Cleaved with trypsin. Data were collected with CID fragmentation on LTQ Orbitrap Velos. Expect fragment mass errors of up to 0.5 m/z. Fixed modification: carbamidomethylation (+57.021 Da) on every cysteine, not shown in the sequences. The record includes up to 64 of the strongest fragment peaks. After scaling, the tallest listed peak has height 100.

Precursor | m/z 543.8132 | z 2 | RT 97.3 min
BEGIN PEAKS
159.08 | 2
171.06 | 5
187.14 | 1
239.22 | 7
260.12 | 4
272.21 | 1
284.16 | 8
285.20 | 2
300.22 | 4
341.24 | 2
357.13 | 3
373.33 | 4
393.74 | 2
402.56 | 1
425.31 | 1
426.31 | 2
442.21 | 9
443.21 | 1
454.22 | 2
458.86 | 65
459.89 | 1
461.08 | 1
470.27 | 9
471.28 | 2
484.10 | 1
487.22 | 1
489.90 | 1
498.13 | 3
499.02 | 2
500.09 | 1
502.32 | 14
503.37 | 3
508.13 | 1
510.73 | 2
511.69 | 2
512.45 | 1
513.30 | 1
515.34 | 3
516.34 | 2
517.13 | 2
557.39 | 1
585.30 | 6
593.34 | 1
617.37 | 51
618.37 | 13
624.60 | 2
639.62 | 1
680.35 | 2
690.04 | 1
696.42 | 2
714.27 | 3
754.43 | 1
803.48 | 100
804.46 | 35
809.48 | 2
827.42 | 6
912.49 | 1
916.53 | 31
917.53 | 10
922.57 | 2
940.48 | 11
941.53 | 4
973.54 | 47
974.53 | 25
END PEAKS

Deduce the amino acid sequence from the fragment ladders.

Taking the precursor at m/z 543.8132 with its charge of 2+, we get a neutral mass of 1085.612 Da.

The y ladder begins at 19.018 (water plus a proton) and is read from the C-terminus:
y2 260.12: +241.10 = perhaps K/Q + L/I (order unknown)
y3 373.33: +113.21 = L/I
y4 502.32: +128.99 = E
y5 617.37: +115.05 = D
y6 803.48: +186.11 = W
y7 916.53: +113.05 = L/I
y8 973.54: +57.01 = G
Beyond the last y ion, up to the whole peptide (MH+): 113.08 = L/I

Beginning at a proton (1.007), read the b ions from the N-terminus:
b2 171.06: +170.05 = perhaps A + V, or G + L/I (order unknown)
b3 284.16: +113.10 = L/I
b4 470.27: +186.11 = W
b5 585.30: +115.03 = D
b6 714.27: +128.97 = E
b7 827.42: +113.15 = L/I
b8 940.48: +113.06 = L/I
The whole peptide (MH+ - H2O) lies 128.13 above the last b ion, matching K/Q

It matches IGLWDELIK, which is 1085.612 Da by calculation. The ladders do not distinguish L from I or K from Q.

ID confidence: confident, 99%
What each peak is: 260.12 y2 +IK, 373.33 y3 +L, 502.32 y4 +E, 617.37 y5 +D, 803.48 y6 +W, 916.53 y7 +L, 458.86 y7²⁺, 973.54 y8 +G, 171.06 b2 +IG, 284.16 b3 +L, 470.27 b4 +W, 585.30 b5 +D, 714.27 b6 +E, 827.42 b7 +L, 940.48 b8 +I, 300.22 y5-H2O²⁺, 696.42 b6-H2O, 442.21 a4, 471.28 b4+i, 503.37 y4+i, 618.37 y5+i, 804.46 y6+i, 917.53 y7+i, 941.53 b8+i, 974.53 y8+i